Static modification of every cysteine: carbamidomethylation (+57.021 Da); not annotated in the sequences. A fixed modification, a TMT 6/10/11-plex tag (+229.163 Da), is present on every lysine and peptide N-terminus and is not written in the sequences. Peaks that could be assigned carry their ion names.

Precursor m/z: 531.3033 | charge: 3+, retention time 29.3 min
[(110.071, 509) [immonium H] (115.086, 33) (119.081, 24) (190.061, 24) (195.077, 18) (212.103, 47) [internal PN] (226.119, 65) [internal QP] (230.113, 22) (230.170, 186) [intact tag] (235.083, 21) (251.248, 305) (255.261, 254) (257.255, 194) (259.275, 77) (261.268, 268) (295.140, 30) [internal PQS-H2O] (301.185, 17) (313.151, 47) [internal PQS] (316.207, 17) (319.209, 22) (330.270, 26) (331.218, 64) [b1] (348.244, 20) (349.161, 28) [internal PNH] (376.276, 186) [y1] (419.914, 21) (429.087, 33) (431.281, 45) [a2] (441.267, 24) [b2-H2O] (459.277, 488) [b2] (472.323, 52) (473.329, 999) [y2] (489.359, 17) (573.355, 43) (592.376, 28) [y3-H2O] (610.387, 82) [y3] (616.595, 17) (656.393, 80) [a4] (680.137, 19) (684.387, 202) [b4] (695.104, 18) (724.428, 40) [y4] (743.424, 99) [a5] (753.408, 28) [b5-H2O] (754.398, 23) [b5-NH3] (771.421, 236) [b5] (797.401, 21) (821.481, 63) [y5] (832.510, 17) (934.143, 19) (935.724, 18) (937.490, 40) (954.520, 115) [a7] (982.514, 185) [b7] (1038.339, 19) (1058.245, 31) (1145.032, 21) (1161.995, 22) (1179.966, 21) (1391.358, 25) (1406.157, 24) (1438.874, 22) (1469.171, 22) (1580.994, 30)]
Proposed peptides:
  TQPQSPNHPK | near certain
Matched intensity: 67% | Backbone bonds with an ion: 8 of 9 | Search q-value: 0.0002 | Protein: Dynein heavy chain, axonemal (MGAL_10B063052, A0A8B6HBF9)

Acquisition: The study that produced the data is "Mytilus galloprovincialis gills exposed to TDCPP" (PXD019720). Origin (species): Mytilus galloprovincialis. Conditions of this sample: run type: fraction series; material: gills; mixed conditions: control, solvent control (acetone) and TDCPP 10 µg/L at 7 and 28 days; extract: high pH reversed-phase peptide fraction; fraction: fraction 7. Digest: trypsin. What were the spectra measured on? LTQ Orbitrap Elite.